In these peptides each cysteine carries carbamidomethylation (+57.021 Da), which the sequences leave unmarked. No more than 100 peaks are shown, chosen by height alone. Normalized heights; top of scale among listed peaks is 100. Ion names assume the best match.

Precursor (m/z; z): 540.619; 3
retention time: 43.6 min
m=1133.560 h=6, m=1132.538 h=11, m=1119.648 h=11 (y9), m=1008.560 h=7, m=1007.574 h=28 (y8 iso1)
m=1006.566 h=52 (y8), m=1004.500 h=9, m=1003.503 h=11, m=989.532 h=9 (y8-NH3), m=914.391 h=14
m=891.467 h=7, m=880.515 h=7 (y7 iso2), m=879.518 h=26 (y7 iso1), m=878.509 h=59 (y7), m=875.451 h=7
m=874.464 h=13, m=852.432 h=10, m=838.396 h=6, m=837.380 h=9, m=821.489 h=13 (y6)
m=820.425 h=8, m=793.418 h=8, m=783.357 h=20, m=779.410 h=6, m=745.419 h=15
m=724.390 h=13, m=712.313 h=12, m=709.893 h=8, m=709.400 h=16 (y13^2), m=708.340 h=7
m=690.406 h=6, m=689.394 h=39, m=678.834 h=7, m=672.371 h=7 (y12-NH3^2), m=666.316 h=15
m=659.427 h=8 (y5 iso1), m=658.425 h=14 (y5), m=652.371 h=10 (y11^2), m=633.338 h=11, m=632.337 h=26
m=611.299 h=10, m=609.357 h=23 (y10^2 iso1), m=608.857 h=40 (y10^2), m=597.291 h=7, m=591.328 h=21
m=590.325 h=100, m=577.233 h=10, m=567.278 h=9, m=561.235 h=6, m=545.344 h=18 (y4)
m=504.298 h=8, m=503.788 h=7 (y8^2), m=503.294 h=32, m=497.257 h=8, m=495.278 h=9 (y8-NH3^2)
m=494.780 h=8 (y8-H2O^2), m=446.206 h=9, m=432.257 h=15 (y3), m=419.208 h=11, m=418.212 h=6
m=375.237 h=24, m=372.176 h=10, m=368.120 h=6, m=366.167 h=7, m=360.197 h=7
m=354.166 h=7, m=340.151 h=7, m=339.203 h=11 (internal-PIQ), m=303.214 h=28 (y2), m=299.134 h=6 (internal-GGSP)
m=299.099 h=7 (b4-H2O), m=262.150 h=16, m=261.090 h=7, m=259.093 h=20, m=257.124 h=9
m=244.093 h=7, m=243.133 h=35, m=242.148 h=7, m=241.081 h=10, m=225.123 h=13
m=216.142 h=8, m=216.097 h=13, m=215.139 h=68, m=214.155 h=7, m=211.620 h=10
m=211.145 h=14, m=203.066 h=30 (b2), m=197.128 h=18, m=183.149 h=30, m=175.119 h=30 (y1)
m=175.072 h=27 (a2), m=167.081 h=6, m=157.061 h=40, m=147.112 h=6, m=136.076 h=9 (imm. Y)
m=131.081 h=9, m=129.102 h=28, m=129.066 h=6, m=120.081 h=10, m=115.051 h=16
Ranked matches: {"SDGGSPIQGYIIEKR": "99%"}
PTMs: none
Backbone bonds with an ion: 12 of 14
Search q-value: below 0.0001
Protein: Titin (Ttn, A2ASS6)
Position in protein: 17109-17123
Observed mass: 1618.835 Da
Probably mixed in: QLDEKDAMVSQLSR [z=3] - b2 242.15, y2 262.15, y3 375.24, y4 503.29, y5 590.33, y6 689.39, y8 891.47

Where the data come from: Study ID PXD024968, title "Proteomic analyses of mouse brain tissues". Species: Mus musculus. Tissue proteins run briefly into an SDS-PAGE gel, single band excised, trypsin digested; label-free shotgun LC-MS/MS on a Q Exactive HF; Mascot search against mouse SwissProt. Proteins were proteolysed with trypsin. Acquisition: HCD on Q Exactive HF.